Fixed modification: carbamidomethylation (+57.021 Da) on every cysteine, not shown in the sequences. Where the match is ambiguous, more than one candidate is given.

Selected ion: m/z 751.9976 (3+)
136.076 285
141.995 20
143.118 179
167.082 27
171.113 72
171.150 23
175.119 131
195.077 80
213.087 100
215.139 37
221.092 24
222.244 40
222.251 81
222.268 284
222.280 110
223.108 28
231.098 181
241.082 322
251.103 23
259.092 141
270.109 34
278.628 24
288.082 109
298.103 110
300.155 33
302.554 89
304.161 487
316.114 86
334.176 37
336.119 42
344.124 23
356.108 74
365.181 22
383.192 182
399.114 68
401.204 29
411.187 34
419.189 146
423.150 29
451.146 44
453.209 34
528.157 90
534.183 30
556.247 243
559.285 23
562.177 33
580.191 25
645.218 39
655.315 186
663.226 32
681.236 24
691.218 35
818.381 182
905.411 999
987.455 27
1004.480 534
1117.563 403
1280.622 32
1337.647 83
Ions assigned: 175.119 y1 +R | 304.161 y2 +E | 419.189 y3 +D | 556.247 y4 +H | 278.628 y4++ | 655.315 y5 +V | 818.381 y6 +Y | 905.411 y7 +S | 453.209 y7++ | 1004.480 y8 +V | 1117.563 y9 +L | 559.285 y9++ | 1280.622 y10 +Y | 1337.647 y11 +G | 259.092 b2 +EE | 987.455 y8-NH3 | 241.082 b2-H2O | 411.187 b4-H2O | 231.098 a2 | 143.118 internal AV-CO | 171.113 internal AV | 221.092 internal GY | 223.108 internal SY-CO | 251.103 internal SY | 288.082 internal DDG | 300.155 internal EAV | 334.176 internal GYL | 336.119 internal DGY | 451.146 internal DDGY | 136.076 imm(Y)
Assignment: EEAVEEDDGYLVSYVHDER, confident
Modified residues: none
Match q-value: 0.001
Source protein: Carotenoid cleavage dioxygenase 4 (KK1_044934, A0A151QVB4)
Protein positions: 349-367
Organism: Cajanus cajan
Cleavage: one end was not made by the enzyme
Residues whose order the peaks leave open: A3-D8

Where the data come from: Source species: Cajanus cajan. Digestion: trypsin. Measurements were performed with Q Exactive HF as the instrument.